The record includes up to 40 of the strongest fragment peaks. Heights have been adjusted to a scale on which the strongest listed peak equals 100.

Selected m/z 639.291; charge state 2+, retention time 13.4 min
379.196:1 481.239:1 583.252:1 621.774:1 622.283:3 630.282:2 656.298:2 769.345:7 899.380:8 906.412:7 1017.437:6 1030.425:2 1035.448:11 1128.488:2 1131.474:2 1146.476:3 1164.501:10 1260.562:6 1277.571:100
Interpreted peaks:
m/z 379.196: y3+ +MTK
m/z 622.283: y5+ +NE
m/z 769.345: y6+ +F
m/z 906.412: y7+ +H
m/z 1035.448: y8+ +E
m/z 1164.501: y9+ +E
m/z 656.298: b5+
m/z 899.380: b7+ +NE
m/z 1030.425: b8+ +M
m/z 1131.474: b9+ +T
m/z 1017.437: y8-H2O+
m/z 1146.476: y9-H2O+
m/z 630.282: precursor-H2O++
m/z 1277.571: precursor+
Peptide: LEEHFNEMTK, probability 0.99
Formula: C55H84N14O19S
Calculated mass: 1276.5758 Da
Explained intensity: 94%
Bond coverage: 8 of 9
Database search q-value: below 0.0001

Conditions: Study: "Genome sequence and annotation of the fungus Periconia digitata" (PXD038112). The sample comes from Periconia digitata. Sample details: strain: Y3 (CNCM I-4278); material: mycelium. The digesting enzyme was trypsin. MS used: timsTOF Pro.